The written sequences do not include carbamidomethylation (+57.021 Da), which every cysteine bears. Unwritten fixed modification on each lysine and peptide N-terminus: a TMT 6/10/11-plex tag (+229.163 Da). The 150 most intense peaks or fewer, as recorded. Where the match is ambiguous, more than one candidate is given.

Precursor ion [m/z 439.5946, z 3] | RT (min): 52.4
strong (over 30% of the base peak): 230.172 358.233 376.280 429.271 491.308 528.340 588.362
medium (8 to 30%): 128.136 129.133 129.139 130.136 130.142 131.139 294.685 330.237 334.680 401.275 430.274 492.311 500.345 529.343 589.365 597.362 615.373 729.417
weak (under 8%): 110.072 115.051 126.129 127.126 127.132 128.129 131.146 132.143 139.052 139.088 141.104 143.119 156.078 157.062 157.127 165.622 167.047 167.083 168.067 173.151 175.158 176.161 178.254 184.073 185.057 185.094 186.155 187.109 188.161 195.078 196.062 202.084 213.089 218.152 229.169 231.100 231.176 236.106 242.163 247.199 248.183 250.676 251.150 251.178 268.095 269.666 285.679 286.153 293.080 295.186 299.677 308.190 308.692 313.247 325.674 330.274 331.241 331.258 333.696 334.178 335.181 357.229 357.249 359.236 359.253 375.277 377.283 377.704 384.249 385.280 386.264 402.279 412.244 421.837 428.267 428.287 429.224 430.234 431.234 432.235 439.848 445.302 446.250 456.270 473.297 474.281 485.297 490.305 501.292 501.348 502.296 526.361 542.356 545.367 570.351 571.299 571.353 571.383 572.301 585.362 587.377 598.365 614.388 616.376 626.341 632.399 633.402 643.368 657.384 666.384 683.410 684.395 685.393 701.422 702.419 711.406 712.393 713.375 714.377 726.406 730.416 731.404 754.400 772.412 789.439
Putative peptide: QAVSNPDK (very strong, 99%)
Mods: only the fixed ones
Elemental formula: C51[13C]8H99N13[15N]2O18
Theoretical neutral mass: 1315.7502 Da
Precursor mass error: +9.0 ppm
Protein: Chaperone protein DnaK (dnaK, B8FUN4)
Neutral mass: 1315.762 Da
Fragment matches: 429.271 (b2), 491.308 (y2), 358.233 (b1), 376.280 (y1), 588.362 (y3), 528.340 (b3), 230.172 (tag ion), 294.685 (y3(2+)), 597.362 (b4-H2O), 615.373 (b4), 430.274 (b2+i), 131.139 (reporter), 130.136 (reporter), 401.275 (a2), 128.136 (reporter), 129.139 (reporter), 130.142 (reporter), 589.365 (y3+i), 492.311 (y2+i), 729.417 (b5), 129.133 (reporter), 330.237 (a1), 500.345 (a3), 529.343 (b3+i), 131.146 (reporter), 377.283 (y1+i), 126.129 (reporter), 295.186 (y3(2+)+i), 359.236 (b1+i), 598.365 (b4-H2O+i), 616.376 (b4+i), 185.094 (PD-CO internal), 127.132 (reporter), 128.129 (reporter), 213.089 (PD internal), 701.422 (a5), 127.126 (reporter), 473.297 (y2-H2O), 730.416 (b5+i), 684.395 (y4-H2O), 587.377 (a4), 570.351 (y3-H2O), 231.176 (tag ion+i), 202.084 (SN internal), 711.406 (b5-H2O), 501.348 (a3+i), 402.279 (a2+i), 474.281 (y2-NH3), 412.244 (b2-NH3), 712.393 (b5-NH3), 285.679 (y3-H2O(2+)), 702.419 (a5+i), 789.439 (y5), 331.241 (a1+i), 685.393 (y4-H2O+i), 359.253 (y1-NH3), 772.412 (y5-NH3), 571.353 (y3-H2O+i), 184.073 (SN-H2O internal), 187.109 (VS internal), 132.143 (reporter+i)

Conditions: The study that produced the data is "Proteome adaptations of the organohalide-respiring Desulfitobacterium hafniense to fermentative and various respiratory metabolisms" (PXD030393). Species: Desulfitobacterium hafniense DCB-2. Recorded for this sample: strain: DCB-2; material: cells; extract: OFF-Gel peptide fraction; fraction: 05. The peptides result from digestion with trypsin. MS2 spectra: HCD, acquired on Orbitrap Fusion Lumos.